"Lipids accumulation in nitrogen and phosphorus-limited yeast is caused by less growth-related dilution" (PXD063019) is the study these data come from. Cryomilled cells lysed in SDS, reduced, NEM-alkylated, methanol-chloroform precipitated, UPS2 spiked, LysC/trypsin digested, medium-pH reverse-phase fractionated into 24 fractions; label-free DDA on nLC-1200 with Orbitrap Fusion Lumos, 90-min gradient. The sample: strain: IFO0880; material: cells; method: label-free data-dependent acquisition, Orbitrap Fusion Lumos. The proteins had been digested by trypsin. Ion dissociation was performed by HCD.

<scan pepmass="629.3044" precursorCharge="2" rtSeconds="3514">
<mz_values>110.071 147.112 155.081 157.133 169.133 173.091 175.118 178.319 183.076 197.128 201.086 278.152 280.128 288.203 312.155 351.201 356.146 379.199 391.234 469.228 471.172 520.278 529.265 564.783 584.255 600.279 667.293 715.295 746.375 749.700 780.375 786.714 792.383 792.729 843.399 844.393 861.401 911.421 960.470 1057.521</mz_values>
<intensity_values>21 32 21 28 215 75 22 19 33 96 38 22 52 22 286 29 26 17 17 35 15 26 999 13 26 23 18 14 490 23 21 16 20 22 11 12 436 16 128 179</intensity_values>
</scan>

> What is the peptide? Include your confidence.
EAPVDPEELMK
Match probability: 99%

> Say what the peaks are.
147.112	y(1)
169.133	internal PV-CO
173.091	a(2)
183.076	b(2)-H2O
197.128	internal PV
201.086	b(2)
278.152	y(2)
280.128	b(3)-H2O
312.155	internal PVD
356.146	internal PEE
379.199	b(4)-H2O
391.234	y(3)
469.228	internal PEEL
471.172	internal DPEE
520.278	y(4)
529.265	y(9)²⁺
564.783	y(10)²⁺
667.293	internal PVDPEE
746.375	y(6)
861.401	y(7)
960.470	y(8)
1057.521	y(9)

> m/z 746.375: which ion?
Peak m/z 746.375 -> y(6): the last 6 residues (PEELMK), charge 1+.

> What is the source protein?
RHTO0S08e07954g1_1 (RHTO0S_08e07954g, A0A061B266, Rhodotorula toruloides), residues 25 to 35; number of other genes with the same peptide: 1.

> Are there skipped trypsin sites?
Missed cleavages: none.

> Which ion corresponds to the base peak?
Ion y(9)²⁺ is the peak at m/z 529.265: the last 9 residues (PVDPEELMK), charge 2+.